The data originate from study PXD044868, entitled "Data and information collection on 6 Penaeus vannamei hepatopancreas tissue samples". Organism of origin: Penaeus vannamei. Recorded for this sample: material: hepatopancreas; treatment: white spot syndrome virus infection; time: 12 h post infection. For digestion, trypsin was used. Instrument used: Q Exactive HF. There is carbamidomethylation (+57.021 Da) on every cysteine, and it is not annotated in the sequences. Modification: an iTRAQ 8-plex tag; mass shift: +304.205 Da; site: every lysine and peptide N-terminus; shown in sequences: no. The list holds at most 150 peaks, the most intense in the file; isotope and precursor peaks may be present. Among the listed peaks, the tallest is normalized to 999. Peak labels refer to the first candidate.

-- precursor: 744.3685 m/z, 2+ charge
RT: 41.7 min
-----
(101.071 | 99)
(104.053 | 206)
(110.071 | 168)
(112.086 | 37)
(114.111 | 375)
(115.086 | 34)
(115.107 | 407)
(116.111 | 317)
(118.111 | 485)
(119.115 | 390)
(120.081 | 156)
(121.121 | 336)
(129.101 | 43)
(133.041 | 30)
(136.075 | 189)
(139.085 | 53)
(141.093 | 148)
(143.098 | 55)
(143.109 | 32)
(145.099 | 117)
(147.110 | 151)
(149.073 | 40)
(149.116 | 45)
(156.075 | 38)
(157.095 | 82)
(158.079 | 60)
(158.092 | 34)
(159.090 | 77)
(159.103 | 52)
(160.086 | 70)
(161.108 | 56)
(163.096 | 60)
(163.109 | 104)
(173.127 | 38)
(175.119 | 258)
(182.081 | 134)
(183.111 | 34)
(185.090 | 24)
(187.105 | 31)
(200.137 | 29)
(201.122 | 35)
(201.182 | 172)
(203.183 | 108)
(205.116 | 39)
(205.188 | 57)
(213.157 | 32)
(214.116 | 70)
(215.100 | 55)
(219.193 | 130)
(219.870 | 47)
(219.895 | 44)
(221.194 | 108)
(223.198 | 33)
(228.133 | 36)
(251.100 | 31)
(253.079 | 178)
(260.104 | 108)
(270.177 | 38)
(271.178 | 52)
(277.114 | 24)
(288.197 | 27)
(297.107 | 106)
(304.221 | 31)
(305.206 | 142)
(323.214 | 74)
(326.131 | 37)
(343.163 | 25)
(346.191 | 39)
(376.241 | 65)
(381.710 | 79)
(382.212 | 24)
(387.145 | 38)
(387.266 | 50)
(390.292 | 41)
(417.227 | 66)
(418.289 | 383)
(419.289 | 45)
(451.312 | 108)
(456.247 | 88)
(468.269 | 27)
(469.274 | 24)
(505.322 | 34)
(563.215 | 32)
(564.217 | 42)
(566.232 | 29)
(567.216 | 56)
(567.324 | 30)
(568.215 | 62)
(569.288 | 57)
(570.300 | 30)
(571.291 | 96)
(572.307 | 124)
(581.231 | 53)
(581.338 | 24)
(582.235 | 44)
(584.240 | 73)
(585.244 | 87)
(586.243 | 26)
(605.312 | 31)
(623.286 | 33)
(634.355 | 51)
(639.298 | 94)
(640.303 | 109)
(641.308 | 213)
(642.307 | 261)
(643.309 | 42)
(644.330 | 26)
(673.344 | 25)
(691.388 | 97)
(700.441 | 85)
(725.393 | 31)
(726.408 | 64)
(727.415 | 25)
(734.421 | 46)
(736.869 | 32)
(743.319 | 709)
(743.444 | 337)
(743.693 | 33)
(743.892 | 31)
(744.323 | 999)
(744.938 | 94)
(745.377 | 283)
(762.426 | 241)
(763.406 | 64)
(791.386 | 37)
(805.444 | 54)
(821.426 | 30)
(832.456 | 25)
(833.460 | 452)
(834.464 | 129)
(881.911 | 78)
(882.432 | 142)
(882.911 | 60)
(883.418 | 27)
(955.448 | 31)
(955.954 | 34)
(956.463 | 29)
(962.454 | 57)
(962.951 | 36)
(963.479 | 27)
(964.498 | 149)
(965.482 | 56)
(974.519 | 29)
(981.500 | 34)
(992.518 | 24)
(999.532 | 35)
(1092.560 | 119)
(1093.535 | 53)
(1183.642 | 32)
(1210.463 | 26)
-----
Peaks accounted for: 182.081 is y1 +Y, 297.107 is y2 +D, 418.289 is b1 +I, 505.322 is b2 +S, 634.355 is b3 +E, 691.388 is b4 +G, 762.426 is b5 +A, 833.460 is b6 +A, 964.498 is b7 +M, 1092.560 is b8 +Q, 390.292 is a1, 101.071 is immonium Q, 104.053 is immonium M, 136.075 is immonium Y, 114.111 is reporter ion, 115.107 is reporter ion, 116.111 is reporter ion, 118.111 is reporter ion, 119.115 is reporter ion, 121.121 is reporter ion, 419.289 is b1+i, 834.464 is b6+i
Shortlist:
1. ISEGAAMQVDY, 0.99
Chemical formula: C57[13C]7H102N15[15N]O22S | Theoretical neutral mass: 1486.7280 Da | Intensity explained: 32% | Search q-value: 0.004 | Measured neutral mass: 1486.722 Da | Specificity: one end was not made by the enzyme | Order not shown by the fragments: none